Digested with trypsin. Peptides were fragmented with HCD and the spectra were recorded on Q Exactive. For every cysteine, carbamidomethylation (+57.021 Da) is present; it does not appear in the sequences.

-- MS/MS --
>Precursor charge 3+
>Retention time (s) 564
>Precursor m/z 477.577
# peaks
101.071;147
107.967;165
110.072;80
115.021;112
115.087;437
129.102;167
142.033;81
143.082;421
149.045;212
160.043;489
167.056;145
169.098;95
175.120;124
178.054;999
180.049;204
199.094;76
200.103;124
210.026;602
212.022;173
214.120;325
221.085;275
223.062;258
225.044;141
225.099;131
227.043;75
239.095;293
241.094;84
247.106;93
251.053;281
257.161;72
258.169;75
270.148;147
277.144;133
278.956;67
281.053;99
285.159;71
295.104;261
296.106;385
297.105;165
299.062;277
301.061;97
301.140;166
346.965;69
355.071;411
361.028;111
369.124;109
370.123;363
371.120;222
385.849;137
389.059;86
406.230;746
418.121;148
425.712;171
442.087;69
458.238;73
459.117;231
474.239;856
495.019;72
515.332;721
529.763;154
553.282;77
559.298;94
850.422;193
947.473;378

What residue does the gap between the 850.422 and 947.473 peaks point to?
A difference of 97.051 is observed; it matches proline (P), residue mass 97.053.

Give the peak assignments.
imm Q at 101.071, imm H at 110.072, a2 at 115.087, b2 at 143.082, y1 at 175.120, b3 at 214.120, a4 at 257.161, b4 at 285.159, y8 2+ at 425.712, y4 at 458.238, y9 2+ at 474.239, y8 at 850.422, y9 at 947.473

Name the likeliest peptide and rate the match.
AAAAAQPPASHGPER (confidence 99%)

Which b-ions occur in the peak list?
b2, b3 and b4.

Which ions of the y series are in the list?
y1, y4, y8 and y9.